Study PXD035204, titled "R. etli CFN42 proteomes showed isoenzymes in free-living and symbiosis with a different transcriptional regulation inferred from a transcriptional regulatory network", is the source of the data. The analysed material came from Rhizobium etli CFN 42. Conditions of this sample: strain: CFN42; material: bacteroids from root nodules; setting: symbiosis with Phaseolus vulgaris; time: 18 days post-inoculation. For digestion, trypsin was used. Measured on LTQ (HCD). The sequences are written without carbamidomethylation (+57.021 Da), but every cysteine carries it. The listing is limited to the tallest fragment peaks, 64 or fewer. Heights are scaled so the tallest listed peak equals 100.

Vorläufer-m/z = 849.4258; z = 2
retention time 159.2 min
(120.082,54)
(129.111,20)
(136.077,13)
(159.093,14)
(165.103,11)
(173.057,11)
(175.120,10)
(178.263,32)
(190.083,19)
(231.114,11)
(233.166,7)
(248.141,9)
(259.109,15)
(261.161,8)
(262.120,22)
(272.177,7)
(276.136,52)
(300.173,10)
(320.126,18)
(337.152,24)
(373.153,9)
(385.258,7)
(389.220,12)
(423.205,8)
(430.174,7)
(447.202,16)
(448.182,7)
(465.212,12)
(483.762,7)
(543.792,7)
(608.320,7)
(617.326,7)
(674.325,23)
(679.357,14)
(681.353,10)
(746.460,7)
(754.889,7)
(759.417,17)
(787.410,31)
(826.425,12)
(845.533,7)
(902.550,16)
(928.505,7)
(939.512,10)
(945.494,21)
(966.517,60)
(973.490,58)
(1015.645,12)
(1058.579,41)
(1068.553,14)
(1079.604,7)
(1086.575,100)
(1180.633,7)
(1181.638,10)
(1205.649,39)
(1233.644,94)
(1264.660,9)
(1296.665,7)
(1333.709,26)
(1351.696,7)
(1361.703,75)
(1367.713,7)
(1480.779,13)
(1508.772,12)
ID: GTSTGNRIWLFQFNG
How sure: near certain
PTMs: none
Organism: Rhizobium etli
Precursor neutral mass: 1696.837 Da
Order not fixed by the main ion series: G1-T4, G5-N6, N14-G15
Marked peaks: imm(F) at 120.08, imm(W) at 159.09, y(2)-NH3 at 173.06, y(2) at 190.08, internal LF-CO at 233.17, internal FQ-CO at 248.14, internal LF at 261.16, internal FN at 262.12, internal IW-CO at 272.18, internal FQ at 276.14, internal IW at 300.17, y(3)-NH3 at 320.13, y(3) at 337.15, internal LFQ at 389.22, internal FQF at 423.21, y(4)-H2O at 447.20, y(4)-NH3 at 448.18, y(4) at 465.21, b(10)++ at 543.79, b(11)-H2O++ at 608.32, b(11)++ at 617.33, b(7) at 674.33, b(12)++ at 681.35, b(13)++ at 754.89, a(8) at 759.42, b(8) at 787.41, a(9) at 945.49, b(9) at 973.49, a(10) at 1058.58, b(10) at 1086.58, y(9) at 1180.63, y(9) isotope at 1181.64, a(11) at 1205.65, b(11) at 1233.64, a(12) at 1333.71, y(11) at 1351.70, b(12) at 1361.70, a(13) at 1480.78, b(13) at 1508.77